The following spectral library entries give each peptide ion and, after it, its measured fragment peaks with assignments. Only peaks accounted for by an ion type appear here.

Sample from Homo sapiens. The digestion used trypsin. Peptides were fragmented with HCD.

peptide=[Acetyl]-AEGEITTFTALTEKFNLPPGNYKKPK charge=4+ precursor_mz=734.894
	114.056 -> 397 "b1+"
	120.082 -> 177 "Imm-F"
	129.103 -> 200 "y1-H2O+"
	130.087 -> 67 "y1-NH3+"
	159.077 -> 58 "int(EG-CO)"
	169.062 -> 190 "int(EG-H2O)"
	185.093 -> 107 "int(TT-H2O)"
	187.072 -> 326 "int(EG)"
	187.145 -> 57 "int(IT-CO)"
	197.130 -> 118 "int(IT-H2O)"
	203.103 -> 64 "int(TT)"
	215.140 -> 118 "int(IT)"
	221.130 -> 154 "int(TF-CO)"
	226.156 -> 120 "y2-H2O+"
	243.099 -> 650 "b2+"
	244.167 -> 223 "y2+"
	249.124 -> 72 "int(TF)"
	262.120 -> 54 "int(FN)"
	298.105 -> 403 "int(EGE-H2O)"
	300.121 -> 653 "b3+"
	316.115 -> 291 "int(EGE)"
	372.262 -> 74 "y3+"
	429.163 -> 468 "b4+"
	466.276 -> 113 "y8++"
	503.298 -> 66 "int(KFNL)"
	514.801 -> 999 "y9++"
	542.249 -> 64 "b5+"
	560.286 -> 74 "int(PGNYK)"
	657.335 -> 202 "int(PPGNYK)"
	688.379 -> 157 "int(PGNYKK)"
	834.489 -> 54 "y7+"
	880.993 -> 96 "y15++"
	931.541 -> 459 "y8+"
	937.535 -> 100 "y16++"
	964.543 -> 52 "y17-NH3++"
	973.053 -> 163 "y17++"
	1023.578 -> 225 "y18++"
	1028.593 -> 975 "y9+"
	1097.114 -> 140 "y19++"
	1097.615 -> 235 "y19++ isotope"
	1147.629 -> 112 "y20++"
Confidence: 99%

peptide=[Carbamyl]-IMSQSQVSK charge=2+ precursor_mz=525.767
	187.108 -> 22 "int(VS)"
	216.098 -> 109 "int(SQ)"
	234.145 -> 155 "y2+"
	288.136 -> 95 "b2+"
	315.167 -> 56 "int(SQV)"
	333.214 -> 93 "y3+"
	375.171 -> 43 "b3+"
	431.190 -> 52 "int(SQSQ)"
	438.717 -> 48 "y8-H2O++"
	444.245 -> 19 "y4-NH3+"
	461.270 -> 54 "y4+"
	531.281 -> 19 "y5-NH3+"
	548.303 -> 304 "y5+"
	659.337 -> 102 "y6-NH3+"
	676.362 -> 153 "y6+"
	745.386 -> 61 "y7-H2O+"
	763.395 -> 999 "y7+"
	876.423 -> 132 "y8-H2O+"
	877.413 -> 58 "y8-NH3+"
	894.435 -> 841 "y8+"
Confidence: 99%

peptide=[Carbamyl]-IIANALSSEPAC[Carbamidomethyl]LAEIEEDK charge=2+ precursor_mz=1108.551
	201.124 -> 72 "int(LS)"
	257.125 -> 68 "int(ANA)"
	270.182 -> 244 "b2+"
	299.172 -> 139 "int(IAN)"
	341.218 -> 225 "b3+"
	370.210 -> 88 "int(IANA)"
	455.259 -> 205 "b4+"
	520.227 -> 138 "y4+"
	526.299 -> 999 "b5+"
	633.311 -> 125 "y5+"
	639.389 -> 169 "b6+"
	642.297 -> 76 "int(PAC[Carbamidomethyl]LAE)"
	726.422 -> 135 "b7+"
	762.343 -> 100 "y6+"
	833.396 -> 93 "y7+"
	946.487 -> 90 "y8+"
	1106.510 -> 75 "y9+"
	1274.593 -> 915 "y11+"
	1403.650 -> 162 "y12+"
	1454.760 -> 89 "b14+"
	1490.654 -> 247 "y13+"
	1577.698 -> 461 "y14+"
	1690.794 -> 157 "y15+"
Confidence: 99%

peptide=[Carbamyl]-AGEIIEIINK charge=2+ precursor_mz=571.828
	187.072 -> 353 "int(GE)"
	199.181 -> 127 "int(II-CO)"
	215.139 -> 105 "int(EI-CO)"
	227.176 -> 159 "int(II)"
	228.134 -> 72 "int(IN)"
	243.133 -> 297 "int(EI)"
	244.130 -> 69 "y2-NH3+"
	261.156 -> 502 "y2+"
	273.119 -> 139 "a3+"
	300.156 -> 116 "int(GEI)"
	301.114 -> 810 "b3+"
	338.209 -> 62 "int(EII-H2O)"
	341.217 -> 62 "int(IIN)"
	356.218 -> 391 "int(EII)"
	357.217 -> 77 "y3-NH3+"
	374.241 -> 340 "y3+"
	386.204 -> 58 "a4+"
	414.197 -> 330 "b4+"
	469.303 -> 183 "int(IIEI)"
	487.326 -> 308 "y4+"
	527.284 -> 101 "b5+"
	598.358 -> 104 "y5-H2O+"
	616.367 -> 520 "y5+"
	729.450 -> 999 "y6+"
	842.534 -> 595 "y7+"
	1028.599 -> 278 "y9+"
Confidence: 99%

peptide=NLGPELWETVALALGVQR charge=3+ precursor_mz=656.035
	157.135 -> 83 "int(AL-CO)"
	159.093 -> 41 "Imm-W"
	173.130 -> 28 "int(TV-CO)"
	175.120 -> 99 "y1+"
	183.114 -> 53 "int(TV-H2O)"
	185.130 -> 82 "int(AL)"
	200.141 -> 358 "a2+"
	201.124 -> 22 "int(TV)"
	211.109 -> 33 "b2-NH3+"
	227.104 -> 41 "int(PE)"
	228.136 -> 238 "b2+"
	256.167 -> 28 "int(ALA)"
	284.126 -> 43 "int(GPE)"
	285.157 -> 56 "b3+"
	286.153 -> 62 "y2-NH3+"
	286.683 -> 26 "y5++"
	303.180 -> 52 "y2+"
	340.190 -> 49 "int(PEL)"
	397.212 -> 30 "int(LGPE)"
	402.249 -> 128 "y3+"
	442.244 -> 47 "y4-NH3+"
	459.270 -> 999 "y4+"
	511.255 -> 24 "b5+"
	572.356 -> 597 "y5+"
	607.313 -> 79 "b6-NH3+"
	624.339 -> 56 "b6+"
	643.393 -> 620 "y6+"
	756.478 -> 382 "y7+"
	793.391 -> 60 "b7-NH3+"
	827.515 -> 497 "y8+"
	922.438 -> 46 "b8-NH3+"
	926.592 -> 70 "y9+"
	939.463 -> 51 "b8+"
	1022.503 -> 116 "b9-H2O+"
	1027.633 -> 75 "y10+"
	1040.516 -> 78 "b9+"
	1121.579 -> 23 "b10-H2O+"
	1122.562 -> 25 "b10-NH3+"
	1139.581 -> 48 "b10+"
	1156.683 -> 48 "y11+"
	1192.606 -> 34 "b11-H2O+"
	1193.596 -> 80 "b11-NH3+"
	1210.621 -> 120 "b11+"
	1342.761 -> 23 "y12+"
	1343.761 -> 26 "y12+ isotope"
Confidence: 99%